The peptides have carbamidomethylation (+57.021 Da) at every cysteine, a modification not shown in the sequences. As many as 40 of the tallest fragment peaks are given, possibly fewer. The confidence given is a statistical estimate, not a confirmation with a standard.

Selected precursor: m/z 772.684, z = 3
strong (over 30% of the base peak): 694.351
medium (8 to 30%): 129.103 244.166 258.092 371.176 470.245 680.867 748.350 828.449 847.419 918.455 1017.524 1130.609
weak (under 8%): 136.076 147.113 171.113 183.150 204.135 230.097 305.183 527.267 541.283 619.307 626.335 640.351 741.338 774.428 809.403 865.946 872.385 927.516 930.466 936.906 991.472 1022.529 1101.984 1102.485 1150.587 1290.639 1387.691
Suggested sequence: IGSSVEFDWCSVNAAETCRK
Conf.: high, 90%
Modified residues: only the fixed ones; Theoretical neutral mass: 2315.0311 Da; Cleavages seen: 6 of 19; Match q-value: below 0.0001; Order taken from the database: S3-V5, F7-D8, W9-R19
Peak annotations: y1-H2O 129.103, y1 147.113, b2 171.113, y12++ 741.338, y14++ 872.385, y15++ 936.906, y19++ 1101.984, y19++ isotope 1102.485
Probable co-eluting peptide: GVPCLVAVEQDATGK, 2+, precursor 772.39. Ions: y2 204.135, y3 305.183, b5 527.267, y6 619.307, b6 626.335, y7 748.350, y8 847.419, y9 918.455, y10 1017.524, y11 1130.609, y12 1290.639, y13 1387.691

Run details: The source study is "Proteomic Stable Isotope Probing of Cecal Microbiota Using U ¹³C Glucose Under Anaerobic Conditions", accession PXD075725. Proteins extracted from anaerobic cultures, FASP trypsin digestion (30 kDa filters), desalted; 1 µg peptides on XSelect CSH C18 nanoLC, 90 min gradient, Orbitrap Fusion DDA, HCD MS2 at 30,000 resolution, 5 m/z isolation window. Sample details: organism: mouse cecal microbiota; treatment: 100% U-13C glucose labelling; medium: deoxygenated M9 medium with 0.3 g/L sodium thioglycolate; setting: anaerobic incubation. The proteins were cleaved with trypsin. Instrument = Orbitrap Fusion Lumos; fragmentation = HCD.